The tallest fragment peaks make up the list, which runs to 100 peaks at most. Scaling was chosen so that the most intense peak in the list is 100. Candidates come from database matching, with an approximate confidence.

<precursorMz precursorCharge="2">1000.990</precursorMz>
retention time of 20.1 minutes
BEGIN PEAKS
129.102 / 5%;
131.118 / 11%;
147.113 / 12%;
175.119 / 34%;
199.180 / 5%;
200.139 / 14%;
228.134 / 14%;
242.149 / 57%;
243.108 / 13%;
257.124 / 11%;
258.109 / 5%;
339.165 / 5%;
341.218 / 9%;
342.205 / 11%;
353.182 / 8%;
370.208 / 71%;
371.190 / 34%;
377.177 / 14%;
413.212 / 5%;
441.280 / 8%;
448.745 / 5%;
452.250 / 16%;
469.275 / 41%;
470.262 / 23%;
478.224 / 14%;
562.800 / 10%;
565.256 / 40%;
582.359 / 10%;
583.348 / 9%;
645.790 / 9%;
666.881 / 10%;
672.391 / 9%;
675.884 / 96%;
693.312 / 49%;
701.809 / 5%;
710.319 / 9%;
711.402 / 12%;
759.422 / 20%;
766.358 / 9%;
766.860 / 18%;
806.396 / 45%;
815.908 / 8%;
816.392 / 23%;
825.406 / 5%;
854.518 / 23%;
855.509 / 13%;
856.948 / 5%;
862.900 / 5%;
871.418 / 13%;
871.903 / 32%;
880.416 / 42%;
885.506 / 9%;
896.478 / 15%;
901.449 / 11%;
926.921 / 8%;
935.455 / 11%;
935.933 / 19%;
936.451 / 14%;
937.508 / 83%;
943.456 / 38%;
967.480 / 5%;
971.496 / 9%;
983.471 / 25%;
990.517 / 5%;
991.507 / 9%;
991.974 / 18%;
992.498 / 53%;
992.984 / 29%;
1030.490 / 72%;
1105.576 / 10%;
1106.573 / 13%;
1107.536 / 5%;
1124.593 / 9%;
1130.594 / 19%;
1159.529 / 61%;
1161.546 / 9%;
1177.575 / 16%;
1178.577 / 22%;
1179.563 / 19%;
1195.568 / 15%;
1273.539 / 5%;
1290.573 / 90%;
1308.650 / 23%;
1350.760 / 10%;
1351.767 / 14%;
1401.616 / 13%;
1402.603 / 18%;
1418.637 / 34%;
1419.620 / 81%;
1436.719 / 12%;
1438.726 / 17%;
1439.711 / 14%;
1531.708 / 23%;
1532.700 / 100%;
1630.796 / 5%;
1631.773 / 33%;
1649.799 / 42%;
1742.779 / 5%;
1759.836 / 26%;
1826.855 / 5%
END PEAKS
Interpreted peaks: y1 +R (175.119), y3 +SD (377.177), y4 +T (478.224), y5 +S (565.256), y6 +Q (693.312), y7 +I (806.396), y8 +H (943.456), y9 +S (1030.490), y10 +E (1159.529), y11 +M (1290.573), y11^2 (645.790), y12 +Q[Deamidated] (1419.620), y12^2 (710.319), y13 +L (1532.700), y13^2 (766.860), y14 +V (1631.773), y14^2 (816.392), y15 +Q (1759.836), y15^2 (880.416), b2 +LQ (242.149), b3 +Q (370.208), b4 +V (469.275), b5 +L (582.359), b6 +Q[Deamidated] (711.402), b8 +ME (971.496), b10 +SH (1195.568), b11 +I (1308.650), b12 +Q (1436.719), b16 (1826.855), y11-17 (1273.539), y12-18 (1401.616), y15-18^2 (871.418), y15-17^2 (871.903), y16-17^2 (935.933), b3-17 (353.182), b4-17 (452.250), b7-17 (825.406), b10-18 (1177.575), a4 (441.280), p-18^2 (991.974), int(QV-28) (200.139), int(QV) (228.134), int(QQ) (257.124), int(QVL) (341.218), int(VLQ[Deamidated]) (342.205), int(QVLQ[Deamidated]) (470.262), b10-18 13C (1178.577)
Peptide call: LQQVLQ[Deamidated]MESHIQSTSDR (confidence 99%)
Share of listed intensity explained: 60%; Bond coverage: 14 of 16; Protein's organism: Homo sapiens

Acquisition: Sample origin: Homo sapiens. Conditions of this sample: run type: fraction series; strain: HEK293; material: cells; fraction: 09. Proteins were cut into peptides with trypsin. The method of fragmentation was HCD.